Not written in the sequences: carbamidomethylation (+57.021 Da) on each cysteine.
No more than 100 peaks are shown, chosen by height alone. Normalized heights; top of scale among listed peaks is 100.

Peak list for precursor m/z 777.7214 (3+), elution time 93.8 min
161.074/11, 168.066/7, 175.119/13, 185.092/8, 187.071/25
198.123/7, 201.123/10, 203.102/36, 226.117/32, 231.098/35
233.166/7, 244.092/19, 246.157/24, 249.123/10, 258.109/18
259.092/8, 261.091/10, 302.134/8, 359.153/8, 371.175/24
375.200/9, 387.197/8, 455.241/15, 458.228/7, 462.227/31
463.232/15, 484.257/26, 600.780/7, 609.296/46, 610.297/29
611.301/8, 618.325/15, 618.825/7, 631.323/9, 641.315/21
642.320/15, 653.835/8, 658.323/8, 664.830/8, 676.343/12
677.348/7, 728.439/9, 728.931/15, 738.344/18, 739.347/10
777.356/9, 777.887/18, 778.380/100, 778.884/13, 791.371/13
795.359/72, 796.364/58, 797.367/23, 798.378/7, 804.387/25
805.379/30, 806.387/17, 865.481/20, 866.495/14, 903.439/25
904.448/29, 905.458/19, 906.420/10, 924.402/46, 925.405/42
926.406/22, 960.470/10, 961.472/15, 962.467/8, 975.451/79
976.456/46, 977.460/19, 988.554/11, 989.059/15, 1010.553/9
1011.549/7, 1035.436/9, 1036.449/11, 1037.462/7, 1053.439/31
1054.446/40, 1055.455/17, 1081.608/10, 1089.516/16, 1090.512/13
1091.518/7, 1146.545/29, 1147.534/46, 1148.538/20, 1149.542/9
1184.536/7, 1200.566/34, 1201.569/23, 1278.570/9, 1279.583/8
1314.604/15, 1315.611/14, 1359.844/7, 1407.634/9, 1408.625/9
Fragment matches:
- 203.102: a2
- 231.098: b2
- 302.134: b3
- 359.153: b4
- 458.228: b5
- 600.780: y11^2+
- 658.323: y6-H2O
- 676.343: y6
- 677.348: y19^3+
- 791.371: y7
- 975.451: y9
- 976.456: y9 M+1
- 977.460: y9 M+2
- 1200.566: y11
- 1201.569: y11 M+1
- 1314.604: y12
- 1315.611: y12 M+1
Putative peptide: TEAGVSIFLVNPQPSN(+0.98)GHFSTK
Probability: 0.98
Molecular formula: C104H159N27O34 | Precursor error: -5.1 ppm | Precursor neutral mass: 2330.142 Da | Order not shown by the fragments: T1-E2, S6-V10, P12-Q13, P14-S15, G17-K22

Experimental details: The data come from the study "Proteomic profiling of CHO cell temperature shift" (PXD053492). This one is from Cricetulus griseus. Conditions of this sample: strain: CHO-K1 (monoclonal antibody producing); material: cells; medium: SFM-II; treatment: 37 °C (no shift). Proteins were digested with trypsin. MS2 spectra: HCD, acquired on Orbitrap Eclipse.